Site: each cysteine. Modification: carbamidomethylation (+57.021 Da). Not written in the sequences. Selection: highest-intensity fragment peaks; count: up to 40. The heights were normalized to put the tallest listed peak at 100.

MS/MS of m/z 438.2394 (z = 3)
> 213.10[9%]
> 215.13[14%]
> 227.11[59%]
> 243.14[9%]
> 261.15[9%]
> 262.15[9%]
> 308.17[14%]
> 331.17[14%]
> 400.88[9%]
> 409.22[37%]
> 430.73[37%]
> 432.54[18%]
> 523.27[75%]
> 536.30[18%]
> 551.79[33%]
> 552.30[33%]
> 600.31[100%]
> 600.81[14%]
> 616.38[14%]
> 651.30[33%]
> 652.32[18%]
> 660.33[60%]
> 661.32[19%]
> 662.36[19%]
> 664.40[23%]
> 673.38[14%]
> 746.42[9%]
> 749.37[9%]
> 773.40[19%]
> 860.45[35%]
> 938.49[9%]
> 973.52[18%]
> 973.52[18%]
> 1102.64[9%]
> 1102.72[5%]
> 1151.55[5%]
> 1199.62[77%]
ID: LPEISIHNFSR - firm
PTMs: none
Calculated monoisotopic mass: 1311.6935 Da
Error: +2.2 ppm
Explained intensity: 60%
Precursor neutral mass: 1311.696 Da
Residues whose order the peaks leave open: S10-R11
Explained peaks:
> 213.10[9%] ?
> 215.13[14%] ?
> 227.11[59%] internal PE
> 243.14[9%] ?
> 261.15[9%] ?
> 262.15[9%] y2
> 308.17[14%] ?
> 331.17[14%] ?
> 400.88[9%] ?
> 409.22[37%] y3
> 430.73[37%] y7²⁺
> 432.54[18%] ?
> 523.27[75%] y4
> 536.30[18%] ?
> 551.79[33%] y9²⁺
> 552.30[33%] ?
> 600.31[100%] y10²⁺
> 600.81[14%] ?
> 616.38[14%] ?
> 651.30[33%] ?
> 652.32[18%] ?
> 660.33[60%] y5
> 661.32[19%] ?
> 662.36[19%] ?
> 664.40[23%] ?
> 673.38[14%] ?
> 746.42[9%] ?
> 749.37[9%] ?
> 773.40[19%] y6
> 860.45[35%] y7
> 938.49[9%] ?
> 973.52[18%] ?
> 973.52[18%] y8
> 1102.64[9%] ?
> 1102.72[5%] ?
> 1151.55[5%] ?
> 1199.62[77%] y10

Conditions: Biological source: Oncorhynchus mykiss. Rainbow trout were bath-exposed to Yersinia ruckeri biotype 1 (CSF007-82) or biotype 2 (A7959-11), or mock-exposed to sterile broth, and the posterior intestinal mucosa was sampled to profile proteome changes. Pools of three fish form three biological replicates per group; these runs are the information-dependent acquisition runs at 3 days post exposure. Digestion enzyme: trypsin. Measurements were performed with TripleTOF 5600 as the instrument.